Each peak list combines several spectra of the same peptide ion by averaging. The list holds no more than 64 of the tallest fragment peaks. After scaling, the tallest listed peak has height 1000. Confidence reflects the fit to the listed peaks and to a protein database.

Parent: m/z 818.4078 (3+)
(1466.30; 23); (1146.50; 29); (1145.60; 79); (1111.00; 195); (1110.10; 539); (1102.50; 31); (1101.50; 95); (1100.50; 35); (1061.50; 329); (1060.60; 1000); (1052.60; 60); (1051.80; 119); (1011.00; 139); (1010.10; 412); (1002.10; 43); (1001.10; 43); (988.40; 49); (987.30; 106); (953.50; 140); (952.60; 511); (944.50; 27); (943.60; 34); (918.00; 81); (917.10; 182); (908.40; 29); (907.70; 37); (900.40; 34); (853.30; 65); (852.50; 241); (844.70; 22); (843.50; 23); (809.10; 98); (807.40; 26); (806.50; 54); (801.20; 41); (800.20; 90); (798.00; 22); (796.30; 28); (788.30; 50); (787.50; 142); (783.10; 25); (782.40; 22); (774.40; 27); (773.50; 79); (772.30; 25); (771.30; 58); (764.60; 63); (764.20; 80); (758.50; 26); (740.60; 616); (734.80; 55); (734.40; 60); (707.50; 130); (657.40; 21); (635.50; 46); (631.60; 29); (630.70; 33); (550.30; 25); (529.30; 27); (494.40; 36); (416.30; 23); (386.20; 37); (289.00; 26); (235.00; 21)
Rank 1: YAVTDAESAREC[Carbamidomethyl]ISENQILKR, very high
Modified residues: carbamidomethylation on C12
Bonds covered: 16 of 20
Protein match: Anaerobic glycerol-3-phosphate dehydrogenase subunit A (glpA, P0A9C0)
Taxon: Escherichia coli
Explained peaks:
235.00 → b2+
386.20 → y6++
416.30 → y3+
494.40 → y8++
529.30 → y4+
550.30 → b5+
657.40 → y5+
707.50 → y18+++
740.60 → y19+++
764.20 → y20+++
773.50 → y12++
800.20 → y13-H2O++
809.10 → y13++
852.50 → y14++
900.40 → y7+
908.40 → b9+
917.10 → y15++
952.60 → y16++
987.30 → y8+
988.40 → y8+ M+1
1010.10 → y17++
1051.80 → y18-H2O++
1060.60 → y18++
1100.50 → y9+
1101.50 → y19-NH3++ or y19-H2O++
1110.10 → y19++
1145.60 → y20++

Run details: Sample species: Escherichia coli. Fragmentation by CID. The fragment scans are low resolution (about ±0.5 m/z).